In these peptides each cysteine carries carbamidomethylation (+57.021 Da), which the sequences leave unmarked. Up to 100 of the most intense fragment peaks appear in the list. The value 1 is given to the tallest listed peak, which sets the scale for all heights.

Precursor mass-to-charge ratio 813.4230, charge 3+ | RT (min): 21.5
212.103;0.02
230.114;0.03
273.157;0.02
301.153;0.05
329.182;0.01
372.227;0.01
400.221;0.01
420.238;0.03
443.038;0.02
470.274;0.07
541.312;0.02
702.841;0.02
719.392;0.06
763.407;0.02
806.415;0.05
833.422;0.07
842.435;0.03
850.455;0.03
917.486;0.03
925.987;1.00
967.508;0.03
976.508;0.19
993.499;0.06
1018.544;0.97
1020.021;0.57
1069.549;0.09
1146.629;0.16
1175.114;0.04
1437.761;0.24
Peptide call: ATGAVSTPAASSPGHKPAATHAPPTR (good)
PTMs: none
Chemical formula: C104H168N34O34
Error: +0.4 ppm
Intensity explained: 96%
Bond coverage: 12 of 25
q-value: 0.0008
Protein: Ubiquinol oxidase (AOX1, O65000)
Specificity: one end was not made by the enzyme
Identified fragments: 925.987 (y19^2), 1018.544 (y10), 1020.021 (y21^2), 1437.761 (y14), 976.508 (y20^2), 1146.629 (y11), 1069.549 (y22^2), 833.422 (y8-17), 470.274 (y4), 719.392 (y14^2), 301.153 (b4), 806.415 (y16^2), 1175.114 (y25-18^2), 967.508 (y20-18^2), 917.486 (y19-17^2), 850.455 (y8), 230.114 (b3), 420.238 (PGHK internal), 212.103 (b3-18), 541.312 (y5), 273.157 (a4), 329.182 (TGAV internal), 400.221 (b5), 372.227 (a5)

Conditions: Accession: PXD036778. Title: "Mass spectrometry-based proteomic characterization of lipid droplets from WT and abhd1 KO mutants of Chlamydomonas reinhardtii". The sample comes from Chlamydomonas reinhardtii. Lipid droplets were isolated from nitrogen-starved Chlamydomonas reinhardtii wild type and two abhd1 insertional knockout mutants. Label-free proteomics compares the LD protein composition between the mutants and wild type, with three replicates each. Sample details: material: isolated lipid droplets; treatment: nitrogen starvation; genotype: wild type. Digestion enzyme: trypsin. MS/MS acquired on Q Exactive HF.